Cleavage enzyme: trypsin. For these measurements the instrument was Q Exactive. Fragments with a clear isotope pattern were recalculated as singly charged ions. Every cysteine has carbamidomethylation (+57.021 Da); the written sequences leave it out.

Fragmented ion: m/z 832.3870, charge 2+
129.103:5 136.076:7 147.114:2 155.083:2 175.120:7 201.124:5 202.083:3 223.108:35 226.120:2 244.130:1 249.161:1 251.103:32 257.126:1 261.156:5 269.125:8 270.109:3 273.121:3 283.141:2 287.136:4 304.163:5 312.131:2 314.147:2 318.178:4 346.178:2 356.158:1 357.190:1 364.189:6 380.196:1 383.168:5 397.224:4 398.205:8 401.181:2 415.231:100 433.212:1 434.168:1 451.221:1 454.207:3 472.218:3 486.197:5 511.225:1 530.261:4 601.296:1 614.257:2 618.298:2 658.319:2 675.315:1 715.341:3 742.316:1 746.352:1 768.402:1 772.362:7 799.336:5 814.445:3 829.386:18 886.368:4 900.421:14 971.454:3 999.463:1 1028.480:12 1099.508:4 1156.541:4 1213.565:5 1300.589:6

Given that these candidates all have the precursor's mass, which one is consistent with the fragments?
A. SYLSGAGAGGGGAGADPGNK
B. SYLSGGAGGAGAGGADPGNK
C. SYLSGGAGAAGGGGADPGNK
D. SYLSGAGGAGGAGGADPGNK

Answer: C
Compare the matched b and y ions: 15 for A, 17 for B, 20 for C and 17 for D.

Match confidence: very high, 99%
Annotated peaks: y1-H2O 129.103, imm(Y) 136.076, y1 147.114, PG internal 155.083, LS internal 201.124, SGG internal 202.083, a2 223.108, y2-NH3 244.130, b2 251.103, GAGA internal 257.126, y2 261.156, PGN internal 269.125, DPG internal 270.109, SGGA internal 273.121, y3 318.178, b3-H2O 346.178, b3 364.189, y4-H2O 397.224, y4-NH3 398.205, y4 415.231, b4-H2O 433.212, b4 451.221, y5 530.261, y6 601.296, b7-H2O 618.298, y7 658.319, b8-H2O 675.315, y8 715.341, b9-H2O 746.352, y9 772.362, y10 829.386, y11 900.421, y12 971.454, y13 1028.480, y14 1099.508, y15 1156.541, y16 1213.565, y17 1300.589